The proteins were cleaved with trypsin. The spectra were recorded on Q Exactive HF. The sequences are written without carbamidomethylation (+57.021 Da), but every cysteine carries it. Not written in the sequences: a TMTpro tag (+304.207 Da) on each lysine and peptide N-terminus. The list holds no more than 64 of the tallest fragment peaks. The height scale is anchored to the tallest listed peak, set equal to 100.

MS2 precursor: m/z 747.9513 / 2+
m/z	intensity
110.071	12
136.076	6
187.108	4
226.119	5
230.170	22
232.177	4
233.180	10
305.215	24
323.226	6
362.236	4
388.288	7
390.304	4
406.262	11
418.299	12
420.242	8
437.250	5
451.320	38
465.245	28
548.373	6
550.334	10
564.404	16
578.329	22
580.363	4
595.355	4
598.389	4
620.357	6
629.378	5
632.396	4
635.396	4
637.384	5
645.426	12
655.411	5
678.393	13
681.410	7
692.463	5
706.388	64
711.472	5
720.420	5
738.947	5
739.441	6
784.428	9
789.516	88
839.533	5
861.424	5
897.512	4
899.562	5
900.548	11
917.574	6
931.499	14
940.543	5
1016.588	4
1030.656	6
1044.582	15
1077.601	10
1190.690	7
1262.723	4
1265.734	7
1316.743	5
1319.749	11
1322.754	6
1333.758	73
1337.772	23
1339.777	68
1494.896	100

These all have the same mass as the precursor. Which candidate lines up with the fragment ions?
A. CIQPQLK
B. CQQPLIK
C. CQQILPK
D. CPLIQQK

A. Matched b and y ion counts: 11 for A, 6 for B, 5 for C and 4 for D.

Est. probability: 99%
What each peak is: 1494.90: precursor; 789.52: y4; 706.39: b3; 451.32: y1; 465.25: b1; 305.22: cleaved tag; 578.33: b2; 564.40: y2; 1044.58: b6; 931.50: b5; 678.39: a3; 900.55: y5-17; 550.33: a2; 917.57: y5; 1030.66: y6; 739.44: precursor-17(2+); 437.25: a1; 738.95: precursor-18(2+); 692.46: y3; 1016.59: a6